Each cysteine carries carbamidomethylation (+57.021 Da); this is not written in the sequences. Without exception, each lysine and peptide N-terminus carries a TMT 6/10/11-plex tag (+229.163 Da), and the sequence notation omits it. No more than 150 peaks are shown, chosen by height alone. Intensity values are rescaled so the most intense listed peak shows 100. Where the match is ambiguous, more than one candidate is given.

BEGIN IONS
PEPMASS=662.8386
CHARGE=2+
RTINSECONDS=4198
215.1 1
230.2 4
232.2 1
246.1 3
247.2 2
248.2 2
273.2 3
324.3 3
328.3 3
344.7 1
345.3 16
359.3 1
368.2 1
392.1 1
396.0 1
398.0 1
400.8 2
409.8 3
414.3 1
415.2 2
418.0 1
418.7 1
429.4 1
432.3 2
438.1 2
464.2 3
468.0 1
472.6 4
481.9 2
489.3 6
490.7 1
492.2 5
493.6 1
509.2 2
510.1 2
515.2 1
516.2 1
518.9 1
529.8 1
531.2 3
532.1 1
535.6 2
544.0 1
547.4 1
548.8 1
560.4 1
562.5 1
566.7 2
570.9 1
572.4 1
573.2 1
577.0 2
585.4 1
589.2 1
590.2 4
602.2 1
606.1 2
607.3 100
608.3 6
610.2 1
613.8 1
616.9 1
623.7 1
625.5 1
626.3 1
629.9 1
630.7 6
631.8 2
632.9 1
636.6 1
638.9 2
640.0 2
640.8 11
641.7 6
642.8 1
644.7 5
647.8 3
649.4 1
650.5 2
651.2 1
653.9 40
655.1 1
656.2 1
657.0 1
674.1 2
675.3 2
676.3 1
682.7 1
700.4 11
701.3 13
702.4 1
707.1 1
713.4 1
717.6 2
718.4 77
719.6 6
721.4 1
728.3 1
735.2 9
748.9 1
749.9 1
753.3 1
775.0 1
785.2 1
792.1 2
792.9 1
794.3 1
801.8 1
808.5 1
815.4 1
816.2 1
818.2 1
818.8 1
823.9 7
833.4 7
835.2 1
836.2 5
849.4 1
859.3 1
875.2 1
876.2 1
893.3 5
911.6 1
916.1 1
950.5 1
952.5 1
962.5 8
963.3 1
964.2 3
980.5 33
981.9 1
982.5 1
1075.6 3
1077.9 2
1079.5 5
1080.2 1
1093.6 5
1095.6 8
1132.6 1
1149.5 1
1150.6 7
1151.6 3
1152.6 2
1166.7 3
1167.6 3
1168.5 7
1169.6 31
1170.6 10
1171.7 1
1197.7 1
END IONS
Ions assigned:
489.3	y5
718.4	y7
833.4	y8
980.5	y9
492.2	b2
607.3	b3
735.2	b4
893.3	b6
1093.6	b8
1150.6	b9
415.2	y4-17
700.4	y7-18
701.3	y7-17
1075.6	b8-18
345.3	y3 or b1
653.9	precursor-18^2+
608.3	b3 M+1
702.4	y7-17 M+1
1151.6	b9 M+1
Possible sequences: {"DFDQTGSLGR": "99%"}
Formula: C53[13C]4H90N15[15N]O20
Calculated mass: 1323.6622 Da
Precursor error: +0.3 ppm
Bond coverage: 8 of 9
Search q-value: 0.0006
From protein: Uncharacterized protein (PAPYR_3244, A0ABQ8UN42)
Position in protein: 46-55
Stretches of unproven order: S7-L8

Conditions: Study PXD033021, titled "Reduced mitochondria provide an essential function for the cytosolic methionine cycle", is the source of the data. The sample was prepared from Paratrimastix pyriformis. Conditions of this sample: material: cells; tmt channels: differential centrifugation subcellular fractions (LOPIT). The digest was prepared with trypsin. Acquired on Orbitrap Fusion with CID. Fragment m/z values are accurate only to about 0.5.